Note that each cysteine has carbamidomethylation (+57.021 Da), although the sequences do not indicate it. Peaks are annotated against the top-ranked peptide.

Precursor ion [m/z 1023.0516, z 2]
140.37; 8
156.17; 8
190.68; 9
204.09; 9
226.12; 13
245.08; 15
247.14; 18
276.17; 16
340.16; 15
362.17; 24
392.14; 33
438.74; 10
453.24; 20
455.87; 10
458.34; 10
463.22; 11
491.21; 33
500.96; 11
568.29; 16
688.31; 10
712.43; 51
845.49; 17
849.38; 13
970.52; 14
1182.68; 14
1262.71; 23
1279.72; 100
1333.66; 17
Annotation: 226.12 is internal PQ, 245.08 is internal DE, 247.14 is b2+, 276.17 is internal FK, 340.16 is internal PQN, 362.17 is b3+, 392.14 is internal FDE, 453.24 is internal PQNL, 463.22 is a4+, 491.21 is b4+, 568.29 is internal PLVEE, 712.43 is y6+, 970.52 is y8+, 1182.68 is y10+, 1262.71 is y11-NH3+, 1279.72 is y11+, 1333.66 is b11+
Leading candidate: VFDEFKPLVEEPQNLIK (90%)
Molecular formula: C96H149N21O28
Matched intensity: 79%
Cleavages seen: 7 of 16
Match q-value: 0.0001
Organism: Homo sapiens
Residues whose order the peaks leave open: V1-F2, F5-K6, L8-V9, P12-K17

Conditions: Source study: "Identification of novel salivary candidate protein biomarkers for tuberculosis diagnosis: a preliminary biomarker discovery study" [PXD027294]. Sample species: Homo sapiens. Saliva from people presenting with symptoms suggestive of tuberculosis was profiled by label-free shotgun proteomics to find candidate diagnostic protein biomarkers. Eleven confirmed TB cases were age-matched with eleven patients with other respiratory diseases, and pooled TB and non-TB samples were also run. Sample conditions: material: saliva. Digestion protease: trypsin. Acquired on Q Exactive with HCD.